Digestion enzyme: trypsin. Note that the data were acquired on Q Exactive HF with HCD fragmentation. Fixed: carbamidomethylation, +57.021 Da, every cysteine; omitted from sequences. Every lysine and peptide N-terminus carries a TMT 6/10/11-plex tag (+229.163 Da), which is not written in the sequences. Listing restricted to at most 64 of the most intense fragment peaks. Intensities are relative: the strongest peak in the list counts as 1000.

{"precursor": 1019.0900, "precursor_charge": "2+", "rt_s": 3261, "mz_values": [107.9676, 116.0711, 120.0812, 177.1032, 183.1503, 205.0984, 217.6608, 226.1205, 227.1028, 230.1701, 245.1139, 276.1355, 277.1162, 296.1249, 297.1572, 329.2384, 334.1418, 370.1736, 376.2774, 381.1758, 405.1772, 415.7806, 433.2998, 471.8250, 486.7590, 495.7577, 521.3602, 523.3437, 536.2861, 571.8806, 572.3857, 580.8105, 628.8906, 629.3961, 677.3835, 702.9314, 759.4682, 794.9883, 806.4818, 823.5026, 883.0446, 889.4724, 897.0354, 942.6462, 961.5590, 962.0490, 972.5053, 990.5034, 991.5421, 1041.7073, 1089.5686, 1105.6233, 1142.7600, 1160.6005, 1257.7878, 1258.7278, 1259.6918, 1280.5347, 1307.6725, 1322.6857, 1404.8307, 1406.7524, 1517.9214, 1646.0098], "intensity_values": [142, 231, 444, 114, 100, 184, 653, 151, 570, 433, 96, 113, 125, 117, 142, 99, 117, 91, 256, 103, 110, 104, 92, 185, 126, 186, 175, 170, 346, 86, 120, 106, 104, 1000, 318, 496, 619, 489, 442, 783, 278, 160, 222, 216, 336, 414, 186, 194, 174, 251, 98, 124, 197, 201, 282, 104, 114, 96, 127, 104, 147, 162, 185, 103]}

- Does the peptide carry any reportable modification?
  Yes, it has deamidation on N7.

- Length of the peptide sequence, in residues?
  Residues: 14.

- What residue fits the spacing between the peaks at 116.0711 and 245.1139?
  A residue mass of 129.0426, that of glutamate (E), matches the observed gap of 129.0428.

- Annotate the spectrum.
  629.3961 b7 2+ | 823.5026 b11 2+ | 759.4682 b9 2+ | 227.1028 y2-H2O | 702.9314 b8 2+ | 794.9883 b10 2+ | 120.0812 F immonium | 230.1701 intact tag | 961.5590 b13 2+ | 1257.7878 b7 | 1041.7073 b5 | 116.0711 y1 | 897.0354 b12 2+ | 942.6462 b4 | 1142.7600 b6 | 1517.9214 b9 | 205.0984 int(GF) | 334.1418 int(GFE) | 177.1032 int(GF-CO) | 276.1355 int(AGF) | 405.1772 int(AGFE) | 1646.0098 b11 | 245.1139 y2

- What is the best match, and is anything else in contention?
  LKEIVTN(+0.98)FLAGFEP [confident]

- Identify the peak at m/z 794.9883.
  m/z 794.9883 is assigned as b10 2+, that is, the first 10 residues (LKEIVTNFLA), charge 2+.

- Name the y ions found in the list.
  y1 and y2.